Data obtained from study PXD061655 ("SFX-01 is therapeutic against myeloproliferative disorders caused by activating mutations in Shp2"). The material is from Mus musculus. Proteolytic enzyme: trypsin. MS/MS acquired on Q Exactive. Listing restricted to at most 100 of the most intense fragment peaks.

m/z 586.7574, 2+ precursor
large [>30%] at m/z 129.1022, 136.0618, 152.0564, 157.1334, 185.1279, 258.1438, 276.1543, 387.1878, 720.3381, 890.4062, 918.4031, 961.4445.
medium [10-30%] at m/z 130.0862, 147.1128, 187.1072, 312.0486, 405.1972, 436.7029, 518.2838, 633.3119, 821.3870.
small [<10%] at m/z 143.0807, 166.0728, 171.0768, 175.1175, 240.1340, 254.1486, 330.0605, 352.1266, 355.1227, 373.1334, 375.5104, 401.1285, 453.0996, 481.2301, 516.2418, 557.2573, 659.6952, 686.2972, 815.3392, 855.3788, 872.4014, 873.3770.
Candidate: LAS(+79.97)TSDIEEK (0.99)
Modified residues: phosphorylation on S3; Chemical formula: C45H78N11O23P; Precursor error: -0.6 ppm; Bond coverage: 8 of 9; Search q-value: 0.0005; Protein match: Protein phosphatase 1 regulatory subunit 12A (Ppp1r12a, Q9DBR7); Protein's organism: Mus musculus; Neutral mass: 1171.500 Da
Assignments: 129.10: y1-H2O+, 130.09: y1-NH3+, 147.11: y1+, 157.13: a2+, 185.13: b2+, 254.15: b3-H3PO4+, 258.14: y2-H2O+, 276.15: y2+, 352.13: b3+, 387.19: y3-H2O+, 405.20: y3+, 481.23: y9-H3PO4++, 518.28: y4+, 557.26: b6-H3PO4+, 633.31: y5+, 720.34: y6+, 821.39: y7+, 890.41: y8-H3PO4+, 961.44: y9-H3PO4+